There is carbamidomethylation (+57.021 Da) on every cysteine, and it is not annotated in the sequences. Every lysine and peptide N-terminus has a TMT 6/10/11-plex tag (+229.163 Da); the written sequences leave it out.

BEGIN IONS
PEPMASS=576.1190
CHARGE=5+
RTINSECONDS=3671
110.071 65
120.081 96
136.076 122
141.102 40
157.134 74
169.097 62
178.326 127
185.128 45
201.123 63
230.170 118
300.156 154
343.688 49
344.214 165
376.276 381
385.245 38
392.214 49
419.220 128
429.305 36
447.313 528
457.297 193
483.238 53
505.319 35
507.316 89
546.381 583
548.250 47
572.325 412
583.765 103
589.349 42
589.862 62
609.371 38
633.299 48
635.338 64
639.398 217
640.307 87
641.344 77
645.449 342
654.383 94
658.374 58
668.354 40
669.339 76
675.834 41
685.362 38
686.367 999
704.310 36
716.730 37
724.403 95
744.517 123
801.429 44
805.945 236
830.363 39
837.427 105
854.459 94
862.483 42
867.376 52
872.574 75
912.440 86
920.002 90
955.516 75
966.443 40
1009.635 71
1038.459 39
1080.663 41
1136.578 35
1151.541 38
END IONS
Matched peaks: b4 686.367; y3 546.381; y2 447.313; b3 572.325; y1 376.276; y4 645.449; y12²⁺ 805.945; b2 457.297; b1 344.214; int LAD 300.156; y5 744.517; imm Y 136.076; tag ion 230.170; b6-NH3 837.427; b6 854.459; y14²⁺ 920.002; b4-NH3 669.339; y15²⁺ 955.516; y6 872.574; int AL-CO 157.134; y7 1009.635; imm H 110.071; int PA 169.097; a4 658.374; int AL 185.128; y13²⁺ 862.483; y8 1080.663; int PA-CO 141.102; b4-H2O 668.354; y9²⁺ 609.371; a2 429.305; b9-NH3 1136.578; y7²⁺ 505.319
Matches:
1) NIDNPALADIYTEHAHQVVVAK - 99%
Modifications: only the fixed ones
Calculated monoisotopic mass: 2875.5598 Da
Precursor error: -0.4 ppm
Protein: WD repeat-containing protein 1 (WDR1, O75083)
Residues: 44-65
Organism: Homo sapiens
Neutral mass: 2875.559 Da
Stretches of unproven order: P5-A6, Y11-E13

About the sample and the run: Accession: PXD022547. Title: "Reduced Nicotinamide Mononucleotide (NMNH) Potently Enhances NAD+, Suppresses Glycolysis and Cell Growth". The sample material stems from Homo sapiens. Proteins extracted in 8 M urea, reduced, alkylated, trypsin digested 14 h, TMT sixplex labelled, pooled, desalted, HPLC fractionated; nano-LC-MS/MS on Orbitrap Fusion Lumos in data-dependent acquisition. The sample: material: cultured cells. Enzyme: trypsin. Instrument = Orbitrap Fusion Lumos; fragmentation = HCD.